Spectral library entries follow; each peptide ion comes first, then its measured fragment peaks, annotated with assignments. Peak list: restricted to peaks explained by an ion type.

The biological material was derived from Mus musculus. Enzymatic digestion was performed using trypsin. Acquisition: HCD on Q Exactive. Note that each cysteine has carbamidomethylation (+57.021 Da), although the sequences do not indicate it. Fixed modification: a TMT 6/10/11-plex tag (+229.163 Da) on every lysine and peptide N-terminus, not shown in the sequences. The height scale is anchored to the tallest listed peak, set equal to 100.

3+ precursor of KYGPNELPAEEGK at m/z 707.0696
136.08,6 "Y immonium"; 141.10,14 "internal PA-CO"; 169.10,12 "internal PA"; 230.17,58 "cleaved tag"; 294.22,5 "b1²⁺"; 298.14,5 "internal PAE"; 376.28,33 "y1"; 404.26,7 "b3²⁺";
430.24,7 "y6²⁺"; 433.30,32 "y2"; 509.81,43 "b5²⁺"; 544.33,8 "y3-H2O"; 562.34,24 "y3"; 574.33,100 "b6²⁺"; 587.43,8 "b1"; 630.87,18 "b7²⁺";
673.37,5 "y4-H2O"; 691.38,14 "y4"; 762.42,12 "y5"; 859.47,39 "y6"; 1147.66,9 "b6"
Assignment confidence: 0.90